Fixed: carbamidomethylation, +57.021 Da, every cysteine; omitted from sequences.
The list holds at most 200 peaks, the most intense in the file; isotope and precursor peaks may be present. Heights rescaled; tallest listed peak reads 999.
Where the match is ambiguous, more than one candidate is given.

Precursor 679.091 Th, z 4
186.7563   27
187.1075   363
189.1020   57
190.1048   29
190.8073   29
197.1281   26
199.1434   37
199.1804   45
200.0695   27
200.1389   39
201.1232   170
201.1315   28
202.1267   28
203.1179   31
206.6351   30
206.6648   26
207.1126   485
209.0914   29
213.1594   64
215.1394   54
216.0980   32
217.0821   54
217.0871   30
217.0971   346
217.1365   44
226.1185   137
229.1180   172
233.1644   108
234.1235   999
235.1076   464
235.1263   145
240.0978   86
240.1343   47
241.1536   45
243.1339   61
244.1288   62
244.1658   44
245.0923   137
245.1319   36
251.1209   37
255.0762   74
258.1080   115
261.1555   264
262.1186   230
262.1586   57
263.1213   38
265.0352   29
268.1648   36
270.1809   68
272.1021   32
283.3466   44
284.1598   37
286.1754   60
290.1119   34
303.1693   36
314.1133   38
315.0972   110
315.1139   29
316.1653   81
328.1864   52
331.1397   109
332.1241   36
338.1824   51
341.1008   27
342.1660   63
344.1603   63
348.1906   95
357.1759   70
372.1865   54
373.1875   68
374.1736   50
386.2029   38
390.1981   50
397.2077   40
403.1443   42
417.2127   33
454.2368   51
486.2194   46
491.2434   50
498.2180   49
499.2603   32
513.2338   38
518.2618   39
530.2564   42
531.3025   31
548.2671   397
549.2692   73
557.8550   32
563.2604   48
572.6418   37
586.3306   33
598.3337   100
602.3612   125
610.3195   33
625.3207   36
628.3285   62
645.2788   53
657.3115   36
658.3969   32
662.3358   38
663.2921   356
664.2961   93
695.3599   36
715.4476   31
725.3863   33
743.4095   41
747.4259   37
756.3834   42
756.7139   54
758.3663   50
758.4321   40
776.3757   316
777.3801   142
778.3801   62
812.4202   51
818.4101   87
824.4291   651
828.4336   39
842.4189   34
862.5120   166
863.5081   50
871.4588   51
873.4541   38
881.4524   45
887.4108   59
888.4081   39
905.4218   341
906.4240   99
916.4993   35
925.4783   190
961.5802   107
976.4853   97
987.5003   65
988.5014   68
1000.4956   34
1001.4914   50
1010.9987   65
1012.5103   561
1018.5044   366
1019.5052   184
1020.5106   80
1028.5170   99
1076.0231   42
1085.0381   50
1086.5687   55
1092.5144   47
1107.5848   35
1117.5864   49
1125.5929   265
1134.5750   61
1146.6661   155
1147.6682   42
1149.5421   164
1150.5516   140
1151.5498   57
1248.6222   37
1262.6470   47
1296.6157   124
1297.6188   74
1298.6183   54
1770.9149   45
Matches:
1. NFSVVEQEKIDKFMLELDGTENK, confident, 99%
PTMs: none
Chemical formula: C119H189N29O41S
Monoisotopic mass: 2712.3316 Da
Matched intensity: 41%
Neutral mass: 2712.335 Da
Stretches of unproven order: N1-F2, S3-K12, N22-K23
Peak labels:
y2: 261.1555
y3: 390.1981
y4: 491.2434
y5: 548.2671
y6: 663.2921
y7: 776.3757
y8: 905.4218
y9: 1018.5044
y10: 1149.5421
y11: 1296.6157
b2: 262.1186
b21^3: 818.4101
y2-NH3: 244.1288
y3-H2O: 372.1865
y6-H2O: 645.2788
y7-H2O: 758.3663
y8-H2O: 887.4108
y9-H2O: 1000.4956
y17-NH3^2: 1010.9987
b2-NH3: 245.0923
b3-H2O: 331.1397
b3-NH3: 332.1241
b5-NH3: 530.2564
a2: 234.1235
int SVV-H2O: 268.1648
int SVV: 286.1754
int VVE: 328.1864
int VEQ: 357.1759
int MLE: 374.1736
int QEK: 386.2029
int DGTE: 403.1443
int VEQE: 486.2194
a2 13C: 235.1263
y2 13C: 262.1586
b2 13C: 263.1213
y5 13C: 549.2692
y6 13C: 664.2961
y7 13C: 777.3801
y7 13C2: 778.3801
y8-H2O 13C: 888.4081
y8 13C: 906.4240
y9 13C: 1019.5052
y9 13C2: 1020.5106
y10 13C: 1150.5516
y10 13C2: 1151.5498
y11 13C: 1297.6188
y11 13C2: 1298.6183

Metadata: The sample was prepared from Dicentrarchus labrax. Conditions of this sample: material: liver; time: 85 days of feeding. Enzyme used for proteolysis: trypsin. Which instrument? Q Exactive.